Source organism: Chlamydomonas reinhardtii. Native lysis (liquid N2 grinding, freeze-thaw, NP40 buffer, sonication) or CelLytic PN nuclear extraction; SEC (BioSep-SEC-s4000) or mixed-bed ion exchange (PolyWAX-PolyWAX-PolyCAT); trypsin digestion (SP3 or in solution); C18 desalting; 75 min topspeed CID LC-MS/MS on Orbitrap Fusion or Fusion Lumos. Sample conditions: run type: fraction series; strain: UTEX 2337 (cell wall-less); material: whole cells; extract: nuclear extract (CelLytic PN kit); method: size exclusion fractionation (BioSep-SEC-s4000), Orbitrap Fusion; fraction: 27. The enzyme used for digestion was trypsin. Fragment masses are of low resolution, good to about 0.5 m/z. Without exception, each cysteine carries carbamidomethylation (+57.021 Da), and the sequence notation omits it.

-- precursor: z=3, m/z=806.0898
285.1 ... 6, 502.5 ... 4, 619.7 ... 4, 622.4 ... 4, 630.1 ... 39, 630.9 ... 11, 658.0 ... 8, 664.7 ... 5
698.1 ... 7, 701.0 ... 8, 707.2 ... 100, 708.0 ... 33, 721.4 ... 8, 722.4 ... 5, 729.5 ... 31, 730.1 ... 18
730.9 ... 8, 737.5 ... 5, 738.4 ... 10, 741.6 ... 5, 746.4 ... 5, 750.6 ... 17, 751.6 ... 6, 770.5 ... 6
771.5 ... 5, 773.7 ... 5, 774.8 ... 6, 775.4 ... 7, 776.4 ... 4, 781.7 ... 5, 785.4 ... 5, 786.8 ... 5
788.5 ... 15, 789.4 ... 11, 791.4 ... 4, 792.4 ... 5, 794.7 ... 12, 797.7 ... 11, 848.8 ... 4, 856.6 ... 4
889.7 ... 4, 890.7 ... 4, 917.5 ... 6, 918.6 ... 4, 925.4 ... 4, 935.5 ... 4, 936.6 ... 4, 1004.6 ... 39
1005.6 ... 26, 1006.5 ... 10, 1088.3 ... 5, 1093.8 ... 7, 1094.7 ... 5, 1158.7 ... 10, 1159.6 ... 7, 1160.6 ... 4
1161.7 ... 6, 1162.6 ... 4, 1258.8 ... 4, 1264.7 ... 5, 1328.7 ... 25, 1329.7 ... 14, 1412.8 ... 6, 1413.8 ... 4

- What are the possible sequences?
    KLTGGGQQFSPGPPETIVTNYPK (99%)

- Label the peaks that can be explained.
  [(622.4, "y5"), (721.4, "y6 +V"), (935.5, "y8 +TI"), (1161.7, "y10 +PE"), (1258.8, "y11 +P"), (630.1, "y11(2+)"), (1412.8, "y13 +PG"), (707.2, "y13(2+)"), (750.6, "y14(2+) +S"), (1088.3, "y21(2+)"), (770.5, "b8"), (1004.6, "b10 +FS"), (1158.7, "b12 +PG"), (1159.6, "b12+i"), (1162.6, "y10+i"), (1413.8, "y13+i")]